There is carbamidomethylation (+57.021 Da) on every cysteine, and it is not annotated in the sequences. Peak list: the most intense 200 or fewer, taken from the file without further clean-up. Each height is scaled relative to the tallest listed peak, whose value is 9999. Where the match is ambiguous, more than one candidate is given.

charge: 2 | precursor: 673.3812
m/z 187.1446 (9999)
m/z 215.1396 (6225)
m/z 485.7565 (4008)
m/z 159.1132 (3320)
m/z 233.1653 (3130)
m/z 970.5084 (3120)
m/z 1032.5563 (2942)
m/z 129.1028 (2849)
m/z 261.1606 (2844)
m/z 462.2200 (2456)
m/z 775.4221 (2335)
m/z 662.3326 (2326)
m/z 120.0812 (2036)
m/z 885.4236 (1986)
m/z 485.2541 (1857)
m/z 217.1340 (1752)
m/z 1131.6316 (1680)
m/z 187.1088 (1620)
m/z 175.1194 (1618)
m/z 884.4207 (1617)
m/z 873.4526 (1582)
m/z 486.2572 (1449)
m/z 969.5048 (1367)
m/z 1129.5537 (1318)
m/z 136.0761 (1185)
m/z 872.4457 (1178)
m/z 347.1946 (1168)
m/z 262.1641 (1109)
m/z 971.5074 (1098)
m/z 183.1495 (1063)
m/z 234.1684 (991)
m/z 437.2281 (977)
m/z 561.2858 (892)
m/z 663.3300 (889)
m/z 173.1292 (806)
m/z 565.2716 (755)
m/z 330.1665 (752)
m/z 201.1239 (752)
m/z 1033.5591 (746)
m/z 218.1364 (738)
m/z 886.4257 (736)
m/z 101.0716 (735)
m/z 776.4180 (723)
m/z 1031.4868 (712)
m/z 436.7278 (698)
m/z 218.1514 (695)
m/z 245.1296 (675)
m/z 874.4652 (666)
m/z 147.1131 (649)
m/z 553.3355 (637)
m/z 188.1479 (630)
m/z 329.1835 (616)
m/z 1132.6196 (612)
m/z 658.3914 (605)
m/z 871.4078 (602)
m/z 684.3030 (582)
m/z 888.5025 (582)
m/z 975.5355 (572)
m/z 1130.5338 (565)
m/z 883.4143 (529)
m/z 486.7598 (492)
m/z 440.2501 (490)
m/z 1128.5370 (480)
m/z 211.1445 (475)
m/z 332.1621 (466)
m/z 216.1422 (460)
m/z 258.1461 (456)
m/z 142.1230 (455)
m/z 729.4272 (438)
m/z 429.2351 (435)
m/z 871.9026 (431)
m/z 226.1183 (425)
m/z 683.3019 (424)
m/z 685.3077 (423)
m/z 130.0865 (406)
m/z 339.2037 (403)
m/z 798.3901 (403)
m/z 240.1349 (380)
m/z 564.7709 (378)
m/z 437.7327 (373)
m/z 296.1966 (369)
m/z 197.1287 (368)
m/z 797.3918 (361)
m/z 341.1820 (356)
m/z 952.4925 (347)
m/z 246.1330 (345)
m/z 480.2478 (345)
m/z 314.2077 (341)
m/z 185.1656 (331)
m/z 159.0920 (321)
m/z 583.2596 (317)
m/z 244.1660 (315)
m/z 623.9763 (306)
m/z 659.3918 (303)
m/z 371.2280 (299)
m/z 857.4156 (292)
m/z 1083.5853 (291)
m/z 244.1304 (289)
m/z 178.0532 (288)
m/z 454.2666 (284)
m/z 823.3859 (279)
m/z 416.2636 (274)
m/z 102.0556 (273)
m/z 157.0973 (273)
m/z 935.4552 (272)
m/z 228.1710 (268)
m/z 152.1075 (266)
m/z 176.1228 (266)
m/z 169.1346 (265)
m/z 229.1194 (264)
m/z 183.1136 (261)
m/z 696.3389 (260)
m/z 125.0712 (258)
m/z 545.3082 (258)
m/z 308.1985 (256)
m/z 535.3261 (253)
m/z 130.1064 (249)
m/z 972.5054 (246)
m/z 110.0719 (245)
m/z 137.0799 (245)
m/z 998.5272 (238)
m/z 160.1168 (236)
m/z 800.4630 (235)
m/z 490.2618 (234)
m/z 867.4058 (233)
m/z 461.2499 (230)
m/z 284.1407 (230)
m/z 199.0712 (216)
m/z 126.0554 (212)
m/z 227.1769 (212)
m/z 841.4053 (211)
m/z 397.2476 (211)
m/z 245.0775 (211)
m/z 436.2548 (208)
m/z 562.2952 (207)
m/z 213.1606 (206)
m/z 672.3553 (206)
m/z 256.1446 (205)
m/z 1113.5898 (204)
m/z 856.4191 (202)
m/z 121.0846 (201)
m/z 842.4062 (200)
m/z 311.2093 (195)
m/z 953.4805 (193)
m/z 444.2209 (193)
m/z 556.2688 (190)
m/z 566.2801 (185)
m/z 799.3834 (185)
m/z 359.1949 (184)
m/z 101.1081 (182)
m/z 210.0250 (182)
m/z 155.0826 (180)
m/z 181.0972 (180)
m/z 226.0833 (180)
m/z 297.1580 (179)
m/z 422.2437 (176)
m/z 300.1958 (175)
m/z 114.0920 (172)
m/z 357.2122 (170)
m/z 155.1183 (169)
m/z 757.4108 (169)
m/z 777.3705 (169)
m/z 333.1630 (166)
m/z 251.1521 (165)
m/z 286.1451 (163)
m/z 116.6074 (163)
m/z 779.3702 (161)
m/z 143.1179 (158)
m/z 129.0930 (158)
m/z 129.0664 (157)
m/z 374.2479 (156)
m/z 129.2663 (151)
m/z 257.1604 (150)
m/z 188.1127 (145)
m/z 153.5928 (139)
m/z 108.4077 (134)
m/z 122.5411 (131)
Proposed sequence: TLVGSILTVDEAK (prob. 0.99)
Formula: C59H104N14O21
Calculated monoisotopic mass: 1344.7500 Da
Protein: quinol--cytochrome-c reductase (FUG_LOCUS145488, A0A4E9DXK9)
Location: 163-175
Species: Gibberella zeae
Order not shown by the fragments: T1-L2
Matched peaks:
101.1081  immonium K
102.0556  immonium E
129.1028  y1-H2O
130.0865  y1-NH3
130.1064  y1-H2O iso1
147.1131  y1
187.1446  a2
188.1479  a2 iso1
197.1287  b2-H2O
201.1239  y2-NH3
215.1396  b2
216.1422  b2 iso1
218.1514  y2
226.1183  int VGS-H2O
240.1349  int GSI-H2O
244.1304  int VGS
258.1461  int GSI
296.1966  b3-H2O
314.2077  b3
329.1835  y3-H2O
330.1665  y3-NH3
347.1946  y3
357.2122  int LVGS
371.2280  b4
429.2351  int LTVD
440.2501  b5-H2O
462.2200  y4
553.3355  b6-H2O
561.2858  y5
662.3326  y6
663.3300  y6 iso1
757.4108  y7-H2O
775.4221  y7
888.5025  y8
975.5355  y9
1032.5563  y10
1033.5591  y10 iso1
1131.6316  y11

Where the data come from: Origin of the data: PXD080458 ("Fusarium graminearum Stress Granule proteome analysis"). Species: Fusarium graminearum. The sample: extract: stress granule-enriched fraction. Peptides were produced with trypsin as the protease. The mass spectrometer used for acquisition was Q Exactive.